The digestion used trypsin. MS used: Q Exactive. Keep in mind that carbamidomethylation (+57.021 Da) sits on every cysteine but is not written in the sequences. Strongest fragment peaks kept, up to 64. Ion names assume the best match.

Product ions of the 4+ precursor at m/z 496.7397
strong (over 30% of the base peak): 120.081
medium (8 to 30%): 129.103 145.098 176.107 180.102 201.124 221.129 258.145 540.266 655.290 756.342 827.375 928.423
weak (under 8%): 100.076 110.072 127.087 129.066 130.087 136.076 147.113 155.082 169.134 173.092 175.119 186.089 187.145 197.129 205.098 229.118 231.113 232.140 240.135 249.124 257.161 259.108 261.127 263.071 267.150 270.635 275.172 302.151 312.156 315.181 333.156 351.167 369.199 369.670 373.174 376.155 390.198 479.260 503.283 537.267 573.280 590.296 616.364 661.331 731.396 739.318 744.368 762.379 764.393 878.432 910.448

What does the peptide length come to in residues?
18 amino acid residues.

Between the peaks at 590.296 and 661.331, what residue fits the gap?
The interval measures 71.035 and matches alanine (A), residue mass 71.037.

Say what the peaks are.
175.119: y1, 232.140: y2, 369.199: y3, 540.266: y5, 270.635: y5(2+), 655.290: y6, 756.342: y7, 827.375: y8, 928.423: y9, 258.145: b2, 590.296: b5, 661.331: b6, 762.379: b7, 739.318: y7-17, 369.670: y7-18(2+), 240.135: b2-18, 744.368: b7-18, 145.098: int. AT-28, 155.082: int. AT-18, 173.092: int. AT, 205.098: int. FG, 221.129: int. TF-28, 231.113: int. TF-18, 249.124: int. TF, 333.156: int. FGQ, 110.072: immonium H, 120.081: immonium F

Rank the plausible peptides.
KEFGQATFFTATDGNHGR
Confidence: secure, 99%
Likely also present: LM[Oxidation]DILDQK [z=2] - 147.113: y1, 261.127: b2, 275.172: y2, 376.155: b3, 390.198: y3, 503.283: y4, 616.364: y5, 731.396: y6, 878.432: y7